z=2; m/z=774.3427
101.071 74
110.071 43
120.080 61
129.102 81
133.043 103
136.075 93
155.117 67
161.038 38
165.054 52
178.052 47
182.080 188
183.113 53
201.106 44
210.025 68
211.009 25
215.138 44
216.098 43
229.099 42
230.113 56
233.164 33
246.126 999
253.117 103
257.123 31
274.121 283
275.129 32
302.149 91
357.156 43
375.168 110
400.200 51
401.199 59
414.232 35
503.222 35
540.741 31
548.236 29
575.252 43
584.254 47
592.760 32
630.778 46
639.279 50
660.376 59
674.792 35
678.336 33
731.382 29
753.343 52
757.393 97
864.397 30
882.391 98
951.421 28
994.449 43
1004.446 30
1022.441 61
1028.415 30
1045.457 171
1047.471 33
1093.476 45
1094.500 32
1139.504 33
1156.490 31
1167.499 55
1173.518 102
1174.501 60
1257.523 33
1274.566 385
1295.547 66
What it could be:
1. C(+57.02)ITQYERESQAY (secure, 99%)
PTMs: carbamidomethylation on C1 | Formula: C65H98N18O24S | Mass error: -0.9 ppm | Backbone bonds with an ion: 10 of 11 | Order not shown by the fragments: C1-I2
Matched peaks:
Q immonium 101.071
a1 133.043
Y immonium 136.075
y1 182.080
int. IT 215.138
int. SQ 216.098
int. TQ 230.113
a2 246.126
y2 253.117
b2 274.121
b3-18 357.156
b3 375.168
b4 503.222
b8(2+) 540.741
b9-18(2+) 575.252
b9(2+) 584.254
b10-18(2+) 639.279
b11-18(2+) 674.792
y6 753.343
y7-18 864.397
y7 882.391
b7 951.421
y8-17 1028.415
y8 1045.457
a9 1139.504
y9-17 1156.490
b9 1167.499
y9 1173.518
y10-17 1257.523
y10 1274.566
b10 1295.547

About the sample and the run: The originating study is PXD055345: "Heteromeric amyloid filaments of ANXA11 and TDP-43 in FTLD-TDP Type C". The material is from Homo sapiens. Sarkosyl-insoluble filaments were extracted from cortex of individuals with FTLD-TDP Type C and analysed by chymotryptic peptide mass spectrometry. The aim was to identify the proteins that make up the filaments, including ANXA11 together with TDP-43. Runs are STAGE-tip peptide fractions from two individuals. Peptides were produced with chymotrypsin as the protease. Tandem mass spectra were obtained on Q Exactive Plus by means of HCD fragmentation.